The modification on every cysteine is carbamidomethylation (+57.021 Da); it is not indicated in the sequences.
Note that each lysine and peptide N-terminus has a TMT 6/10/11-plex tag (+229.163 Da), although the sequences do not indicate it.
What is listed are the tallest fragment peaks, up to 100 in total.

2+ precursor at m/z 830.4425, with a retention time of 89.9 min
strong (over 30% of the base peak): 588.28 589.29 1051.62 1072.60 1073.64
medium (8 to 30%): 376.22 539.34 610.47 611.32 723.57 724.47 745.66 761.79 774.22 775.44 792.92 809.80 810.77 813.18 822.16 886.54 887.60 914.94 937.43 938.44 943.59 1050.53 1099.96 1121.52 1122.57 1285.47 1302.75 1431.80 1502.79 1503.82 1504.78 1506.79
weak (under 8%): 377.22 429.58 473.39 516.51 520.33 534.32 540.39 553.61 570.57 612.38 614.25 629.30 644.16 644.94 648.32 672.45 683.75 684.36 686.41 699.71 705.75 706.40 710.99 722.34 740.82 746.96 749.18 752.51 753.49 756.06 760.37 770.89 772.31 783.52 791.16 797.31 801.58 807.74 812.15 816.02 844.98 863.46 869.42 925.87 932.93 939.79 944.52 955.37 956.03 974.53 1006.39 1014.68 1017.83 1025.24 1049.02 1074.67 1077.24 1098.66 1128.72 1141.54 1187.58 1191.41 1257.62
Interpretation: ENDWYLAYK
Chance of being right: 99%
Alternative assignments: none found
Mods: only the fixed ones; Molecular formula: C73[13C]8H116N14[15N]2O21; Calculated mass: 1658.8710 Da; Mass error: -0.3 ppm; Matched intensity: 27%; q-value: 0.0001; Measured neutral mass: 1658.870 Da
Explained peaks: 588.28 -> b3, 1072.60 -> y6, 610.47 -> y3, 937.43 -> b5, 376.22 -> y1, 723.57 -> y4, 938.44 -> b5 isotope, 1050.53 -> b6, 1121.52 -> b7, 539.34 -> y2, 886.54 -> y5, 611.32 -> y3 isotope, 774.22 -> b4, 706.40 -> y4-NH3, 1187.58 -> y7, 473.39 -> b2, 377.22 -> y1 isotope

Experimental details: Sample species: Homo sapiens. Conditions of this sample: fraction: 5. Enzyme: trypsin. Instrument and fragmentation method: Orbitrap Fusion Lumos, CID. The fragment scans are low resolution (about ±0.5 m/z).